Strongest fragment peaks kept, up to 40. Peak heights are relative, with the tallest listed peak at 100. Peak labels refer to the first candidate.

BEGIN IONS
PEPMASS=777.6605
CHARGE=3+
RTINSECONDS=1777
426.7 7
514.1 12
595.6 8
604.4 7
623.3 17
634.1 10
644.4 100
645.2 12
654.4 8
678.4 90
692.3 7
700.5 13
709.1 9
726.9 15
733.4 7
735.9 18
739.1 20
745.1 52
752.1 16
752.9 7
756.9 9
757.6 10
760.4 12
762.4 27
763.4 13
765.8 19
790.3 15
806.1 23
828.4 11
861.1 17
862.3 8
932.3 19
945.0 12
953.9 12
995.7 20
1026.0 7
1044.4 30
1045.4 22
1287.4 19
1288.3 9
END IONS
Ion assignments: y10^2+ or y11-98^2+ at 595.6, y5 at 623.3, y11^2+ at 644.4, y6-98 at 692.3, b13^2+ at 700.5, y12^2+ at 709.1, b14-18^2+ at 726.9, b14^2+ at 735.9, precursor-98^3+ at 745.1, y13^2+ at 752.1, b15-18^2+ at 762.4, y6 at 790.3, b16-98^2+ at 806.1, b8 at 828.4, y7 at 861.1, y7 M+1 at 862.3, y8 at 932.3, b18-18^2+ at 945.0, b18^2+ at 953.9, b19-98^2+ at 995.7, b10 or b19^2+ at 1044.4, y11 at 1287.4, y11 M+1 at 1288.3
Possible peptides:
* SSPKEEVASEPEEAAS(+79.97)PTT(+79.97)PK: 85%
* SSPKEEVASEPEEAAS(+79.97)PT(+79.97)TPK: 10%
Same sequence; the site is what is uncertain.
Mods: phosphorylation on S16 and phosphorylation on T19
Intensity explained: 64%
Backbone bonds with an ion: 8 of 20
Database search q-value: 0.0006
Observed mass: 2329.960 Da
Stretches of unproven order: S1-A8, P11-E13, P17-T18, T19-K21

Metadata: The sample analysed here came from Mus musculus. Sample details: run type: fraction series; material: testis; extract: phosphopeptides, SCX-IMAC enrichment; fraction: 7. Proteolysis: trypsin. Tandem mass spectra were obtained on LTQ Orbitrap by means of CID fragmentation. Fragment tolerance: 0.5 m/z.